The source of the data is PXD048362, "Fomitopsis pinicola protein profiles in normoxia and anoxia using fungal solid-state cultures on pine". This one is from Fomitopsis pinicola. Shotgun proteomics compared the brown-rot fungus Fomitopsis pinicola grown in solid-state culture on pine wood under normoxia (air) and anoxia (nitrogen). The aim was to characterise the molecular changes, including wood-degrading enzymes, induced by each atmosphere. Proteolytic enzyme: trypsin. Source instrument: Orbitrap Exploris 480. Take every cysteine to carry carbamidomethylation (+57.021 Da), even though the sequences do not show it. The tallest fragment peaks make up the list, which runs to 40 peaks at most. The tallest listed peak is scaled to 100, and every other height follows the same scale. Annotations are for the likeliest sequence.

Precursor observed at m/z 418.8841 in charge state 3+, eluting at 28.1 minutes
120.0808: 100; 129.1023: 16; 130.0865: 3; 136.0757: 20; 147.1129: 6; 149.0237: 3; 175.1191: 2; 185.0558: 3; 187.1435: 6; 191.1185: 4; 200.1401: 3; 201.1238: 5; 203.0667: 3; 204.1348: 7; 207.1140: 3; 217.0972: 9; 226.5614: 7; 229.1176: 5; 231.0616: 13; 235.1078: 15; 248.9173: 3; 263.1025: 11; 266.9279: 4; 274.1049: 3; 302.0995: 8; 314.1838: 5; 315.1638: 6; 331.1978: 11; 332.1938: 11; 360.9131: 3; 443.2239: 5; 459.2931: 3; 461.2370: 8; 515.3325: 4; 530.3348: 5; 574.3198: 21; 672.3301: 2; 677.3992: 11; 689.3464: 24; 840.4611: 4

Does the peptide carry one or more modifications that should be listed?
None to report.

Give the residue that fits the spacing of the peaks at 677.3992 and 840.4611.
Peak-to-peak difference 163.0619; matches tyrosine (Y), residue mass 163.0633.

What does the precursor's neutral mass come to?
A neutral mass of 1253.630 Da follows from (m/z − 1.00728) × 3.

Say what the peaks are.
147.1129 y1, 331.1978 y3, 459.2931 y4, 530.3348 y5, 677.3992 y6, 840.4611 y7, 229.1176 b2, 129.1023 y1-H2O, 130.0865 y1-NH3, 201.1238 a2, 200.1401 internal AK, 203.0667 internal DD-CO, 207.1140 internal AY-CO, 231.0616 internal DD, 235.1078 internal AY, 302.0995 internal DDA, 120.0808 immonium F, 136.0757 immonium Y

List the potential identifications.
1. IDDAYFAKPSK | 99%
Likely co-fragmented peptide: FDLEQGK (2+), giving 204.1348 y2, 263.1025 b2, 332.1938 y3, 461.2370 y4, 574.3198 y5, 689.3464 y6